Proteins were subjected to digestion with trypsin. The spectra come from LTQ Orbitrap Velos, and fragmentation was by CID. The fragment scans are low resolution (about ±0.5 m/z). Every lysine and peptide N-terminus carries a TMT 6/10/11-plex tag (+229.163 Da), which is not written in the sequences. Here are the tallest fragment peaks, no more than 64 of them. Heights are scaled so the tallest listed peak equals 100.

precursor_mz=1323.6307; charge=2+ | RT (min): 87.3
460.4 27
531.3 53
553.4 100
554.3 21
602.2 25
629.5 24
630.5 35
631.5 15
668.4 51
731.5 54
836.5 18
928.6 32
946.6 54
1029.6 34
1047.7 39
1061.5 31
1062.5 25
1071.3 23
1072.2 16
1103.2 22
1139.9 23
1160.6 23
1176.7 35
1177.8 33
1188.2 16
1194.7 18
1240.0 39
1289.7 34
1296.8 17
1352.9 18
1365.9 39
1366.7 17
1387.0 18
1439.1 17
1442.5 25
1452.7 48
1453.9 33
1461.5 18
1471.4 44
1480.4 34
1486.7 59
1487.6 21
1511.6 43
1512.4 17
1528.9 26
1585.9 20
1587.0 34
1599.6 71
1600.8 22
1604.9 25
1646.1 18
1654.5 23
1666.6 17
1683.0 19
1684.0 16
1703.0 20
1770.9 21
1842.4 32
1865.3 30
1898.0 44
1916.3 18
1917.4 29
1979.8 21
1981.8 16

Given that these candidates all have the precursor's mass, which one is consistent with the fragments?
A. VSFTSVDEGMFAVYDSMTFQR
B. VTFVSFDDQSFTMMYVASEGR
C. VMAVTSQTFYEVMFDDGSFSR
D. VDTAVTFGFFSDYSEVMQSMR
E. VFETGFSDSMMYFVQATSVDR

Candidate C, VMAVTSQTFYEVMFDDGSFSR.

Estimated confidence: 0.90
Fragment matches: {"y5+": 553.4, "y6+": 668.4, "y9+": 1061.5, "y10+": 1160.6, "y11+": 1289.7, "y12+": 1452.7, "y13+": 1599.6, "b2+": 460.4, "b3+": 531.3, "b4+": 630.5, "b5+": 731.5, "b7+": 946.6, "b8+": 1047.7, "b9+": 1194.7, "b11+": 1486.7, "b12+": 1585.9, "b7-H2O+": 928.6, "b8-H2O+": 1029.6, "b9-H2O+": 1176.7, "y5+ isotope": 554.3, "b4+ isotope": 631.5, "y9+ isotope": 1062.5, "y12+ isotope": 1453.9, "b11+ isotope": 1487.6, "y13+ isotope": 1600.8}